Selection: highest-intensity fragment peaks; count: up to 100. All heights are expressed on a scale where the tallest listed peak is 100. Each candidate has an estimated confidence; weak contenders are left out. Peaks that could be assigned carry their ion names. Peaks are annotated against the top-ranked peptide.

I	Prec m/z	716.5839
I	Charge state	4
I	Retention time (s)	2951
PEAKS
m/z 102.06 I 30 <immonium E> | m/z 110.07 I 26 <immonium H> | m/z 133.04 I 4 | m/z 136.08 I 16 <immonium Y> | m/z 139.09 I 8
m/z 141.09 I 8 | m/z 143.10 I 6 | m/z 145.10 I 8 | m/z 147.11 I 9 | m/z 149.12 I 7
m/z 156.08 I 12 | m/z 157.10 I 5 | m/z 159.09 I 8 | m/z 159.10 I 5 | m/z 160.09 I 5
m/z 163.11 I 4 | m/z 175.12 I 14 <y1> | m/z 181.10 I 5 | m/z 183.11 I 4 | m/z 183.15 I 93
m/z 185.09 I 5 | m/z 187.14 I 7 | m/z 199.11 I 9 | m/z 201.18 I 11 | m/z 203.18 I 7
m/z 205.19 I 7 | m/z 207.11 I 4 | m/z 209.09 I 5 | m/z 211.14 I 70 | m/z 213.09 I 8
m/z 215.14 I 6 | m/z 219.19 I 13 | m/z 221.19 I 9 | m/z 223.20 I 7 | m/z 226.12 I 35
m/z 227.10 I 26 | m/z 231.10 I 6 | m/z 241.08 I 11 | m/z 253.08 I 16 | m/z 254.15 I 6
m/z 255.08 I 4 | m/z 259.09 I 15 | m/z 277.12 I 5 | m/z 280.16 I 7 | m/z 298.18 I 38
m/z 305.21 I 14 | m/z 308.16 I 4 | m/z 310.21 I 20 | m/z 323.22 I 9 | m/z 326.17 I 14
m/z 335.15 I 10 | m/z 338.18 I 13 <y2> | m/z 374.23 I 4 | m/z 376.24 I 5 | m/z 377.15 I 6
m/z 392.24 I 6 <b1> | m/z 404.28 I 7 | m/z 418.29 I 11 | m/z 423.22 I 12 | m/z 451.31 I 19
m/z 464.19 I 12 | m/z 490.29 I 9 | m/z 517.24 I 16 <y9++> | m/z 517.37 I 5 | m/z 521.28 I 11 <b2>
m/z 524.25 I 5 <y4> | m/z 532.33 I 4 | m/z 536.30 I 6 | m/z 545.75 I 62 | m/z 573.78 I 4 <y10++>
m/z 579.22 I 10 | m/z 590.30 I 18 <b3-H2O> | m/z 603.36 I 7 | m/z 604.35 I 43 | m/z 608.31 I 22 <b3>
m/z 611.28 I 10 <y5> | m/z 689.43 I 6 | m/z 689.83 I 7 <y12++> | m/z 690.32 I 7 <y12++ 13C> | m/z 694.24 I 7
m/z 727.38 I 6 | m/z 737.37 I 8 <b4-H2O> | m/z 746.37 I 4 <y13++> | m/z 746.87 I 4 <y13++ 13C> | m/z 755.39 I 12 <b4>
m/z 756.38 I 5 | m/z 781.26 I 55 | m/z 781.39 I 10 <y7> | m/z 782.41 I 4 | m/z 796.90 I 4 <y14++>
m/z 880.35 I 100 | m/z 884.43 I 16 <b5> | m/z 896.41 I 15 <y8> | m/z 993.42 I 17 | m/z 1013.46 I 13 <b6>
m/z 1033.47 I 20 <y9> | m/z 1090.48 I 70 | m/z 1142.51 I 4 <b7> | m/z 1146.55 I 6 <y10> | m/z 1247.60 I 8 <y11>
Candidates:
1) [iTRAQ8plex]-SESFEEEETLMTIHDGISGEYR (99%)
Modifications: an iTRAQ 8-plex tag on the N-terminus
Molecular formula: C115[13C]7H187N30[15N]O46S
Theoretical neutral mass: 2862.3172 Da
Mass error: -3.7 ppm
Bond coverage: 19 of 21
Protein match: MAM domain-containing protein (C7M84_021446, A0A423S9J4)
Protein's organism: Penaeus vannamei
Termini: one end was not made by the enzyme
Residues the ladder does not order: G16-I17, G19-E20

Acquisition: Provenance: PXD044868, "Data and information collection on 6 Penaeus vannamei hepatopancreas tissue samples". Organism of origin: Penaeus vannamei. The sample: material: hepatopancreas; treatment: white spot syndrome virus infection; time: 12 h post infection. Proteolytic enzyme: trypsin. Instrument for these spectra: Q Exactive HF.